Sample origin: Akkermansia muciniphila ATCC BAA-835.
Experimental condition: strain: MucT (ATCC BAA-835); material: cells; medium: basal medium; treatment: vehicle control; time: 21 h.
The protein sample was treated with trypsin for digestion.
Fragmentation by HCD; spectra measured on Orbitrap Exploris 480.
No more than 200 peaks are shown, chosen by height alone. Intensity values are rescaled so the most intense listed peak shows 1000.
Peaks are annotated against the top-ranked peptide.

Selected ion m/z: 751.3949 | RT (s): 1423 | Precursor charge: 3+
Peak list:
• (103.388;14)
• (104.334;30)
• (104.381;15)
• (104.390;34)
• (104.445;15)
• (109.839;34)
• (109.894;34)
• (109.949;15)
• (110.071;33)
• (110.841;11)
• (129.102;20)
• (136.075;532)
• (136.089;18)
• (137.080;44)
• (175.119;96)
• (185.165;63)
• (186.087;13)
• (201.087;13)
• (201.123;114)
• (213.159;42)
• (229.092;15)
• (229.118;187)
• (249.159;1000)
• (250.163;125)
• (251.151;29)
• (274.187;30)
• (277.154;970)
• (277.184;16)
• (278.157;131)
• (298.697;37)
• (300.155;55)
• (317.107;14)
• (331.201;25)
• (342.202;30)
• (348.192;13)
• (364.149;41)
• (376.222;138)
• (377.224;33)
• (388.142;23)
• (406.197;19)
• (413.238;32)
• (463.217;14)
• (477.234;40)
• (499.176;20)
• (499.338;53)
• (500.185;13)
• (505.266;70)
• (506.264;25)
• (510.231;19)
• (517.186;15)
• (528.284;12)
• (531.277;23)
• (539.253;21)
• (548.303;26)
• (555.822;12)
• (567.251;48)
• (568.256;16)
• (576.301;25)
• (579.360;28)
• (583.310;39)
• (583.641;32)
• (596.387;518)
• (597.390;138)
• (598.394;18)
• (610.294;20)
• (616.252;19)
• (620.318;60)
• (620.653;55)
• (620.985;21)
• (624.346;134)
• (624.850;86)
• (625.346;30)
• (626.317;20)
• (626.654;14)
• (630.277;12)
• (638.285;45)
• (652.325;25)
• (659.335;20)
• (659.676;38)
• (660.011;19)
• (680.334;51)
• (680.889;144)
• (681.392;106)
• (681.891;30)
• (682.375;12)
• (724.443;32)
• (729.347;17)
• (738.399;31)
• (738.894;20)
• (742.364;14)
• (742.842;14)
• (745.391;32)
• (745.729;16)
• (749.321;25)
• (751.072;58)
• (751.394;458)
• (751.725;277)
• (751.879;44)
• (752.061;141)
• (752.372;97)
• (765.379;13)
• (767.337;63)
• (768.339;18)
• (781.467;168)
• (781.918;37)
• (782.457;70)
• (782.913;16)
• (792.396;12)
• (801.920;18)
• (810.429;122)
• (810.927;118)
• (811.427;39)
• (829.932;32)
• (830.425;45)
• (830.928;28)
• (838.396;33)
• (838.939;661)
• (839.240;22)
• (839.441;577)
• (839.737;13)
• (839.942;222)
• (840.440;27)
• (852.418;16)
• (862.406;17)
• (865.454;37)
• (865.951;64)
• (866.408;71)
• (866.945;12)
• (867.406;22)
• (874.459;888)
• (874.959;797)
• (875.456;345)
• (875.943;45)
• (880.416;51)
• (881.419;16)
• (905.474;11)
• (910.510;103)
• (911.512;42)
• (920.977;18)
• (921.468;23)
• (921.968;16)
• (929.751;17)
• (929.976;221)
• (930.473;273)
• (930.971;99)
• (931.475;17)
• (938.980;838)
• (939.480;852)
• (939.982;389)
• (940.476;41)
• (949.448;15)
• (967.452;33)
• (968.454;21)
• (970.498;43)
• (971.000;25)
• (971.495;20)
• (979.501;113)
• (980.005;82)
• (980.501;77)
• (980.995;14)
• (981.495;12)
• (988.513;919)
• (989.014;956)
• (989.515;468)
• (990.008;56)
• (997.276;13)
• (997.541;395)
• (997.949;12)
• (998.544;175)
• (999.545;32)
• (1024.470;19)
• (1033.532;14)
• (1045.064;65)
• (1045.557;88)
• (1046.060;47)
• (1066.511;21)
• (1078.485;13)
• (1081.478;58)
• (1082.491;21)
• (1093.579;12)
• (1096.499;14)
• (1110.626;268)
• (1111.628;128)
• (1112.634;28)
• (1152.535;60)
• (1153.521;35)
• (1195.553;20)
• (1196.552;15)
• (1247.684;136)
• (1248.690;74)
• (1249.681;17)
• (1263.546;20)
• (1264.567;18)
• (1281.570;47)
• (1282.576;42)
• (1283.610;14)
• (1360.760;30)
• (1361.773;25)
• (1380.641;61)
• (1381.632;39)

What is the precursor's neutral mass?
First m/z − 1.00728, then × 3: 2251.163 Da.

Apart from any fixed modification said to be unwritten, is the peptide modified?
No modification to report.

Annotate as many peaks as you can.
ion	m/z
a2+	249.16
b2+	277.15
y19++ isotope	989.01
y19++	988.51
y17++	874.46
y18++ isotope	939.48
y18++	938.98
y17++ isotope	874.96
y16++	838.94
y16++ isotope	839.44
immonium Y	136.08
y5+	596.39
y19++ 2nd isotope	989.52
precursor+++	751.39
y9+	997.54
y18++ 2nd isotope	939.98
y17++ 2nd isotope	875.46
precursor+++ isotope	751.73
y18-H2O++ isotope	930.47
y10+	1110.63
y16++ 2nd isotope	839.94
y18-H2O++	929.98
internal-VE	229.12
y9+ isotope	998.54
y7+	781.47
y12++	680.89
precursor+++ 2nd isotope	752.06
b3+	376.22
y5+ isotope	597.39
y11+	1247.68
y11++	624.35
b2+ isotope	278.16
y10+ isotope	1111.63
a2+ isotope	250.16
y15++	810.43
y15++ isotope	810.93
internal-LS	201.12
y19-H2O++	979.50
y12++ isotope	681.39
y8+	910.51
y18-H2O++ 2nd isotope	930.97
y1+	175.12
y11++ isotope	624.85
y19-H2O++ isotope	980.01
y19-H2O++ 2nd isotope	980.50
y11+ isotope	1248.69
b4+	505.27
y20++	1045.06
y17-NH3++	865.95
internal-LV-CO	185.17
y19++ 3rd isotope	990.01
internal-VEA	300.16
y4+	499.34
y16-NH3++	830.43
immonium Y isotope	137.08
y8+ isotope	911.51
internal-LV	213.16
y18++ 3rd isotope	940.48
y15++ 2nd isotope	811.43
y14++	781.92
y5++	298.70
y17-H2O++	865.45
b3+ isotope	377.22
immonium H	110.07
y6+	724.44
y16-H2O++	829.93
y9+ 2nd isotope	999.55
internal-LVEA	413.24
precursor-H2O+++	745.39
y13++	738.40
y2+	274.19
y12+	1360.76
y12++ 2nd isotope	681.89
internal-LVE	342.20
internal-LH	251.15
y10+ 2nd isotope	1112.63
y5-NH3+	579.36
y16-NH3++ isotope	830.93
y16++ 3rd isotope	840.44
b5+	576.30
y12+ isotope	1361.77
y18+++	626.32
y13++ isotope	738.89
y15-NH3++	801.92
y5+ 2nd isotope	598.39
y18-H2O++ 3rd isotope	931.48
precursor-H2O+++ isotope	745.73
y19-H2O++ 3rd isotope	981.00
y18+++ isotope	626.65
internal-GGSD	317.11
internal-GQ	186.09
internal-EA	201.09
y10++	555.82

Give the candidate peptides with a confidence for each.
  YLVEAGGSDLHLSEGQPPKVR, 99%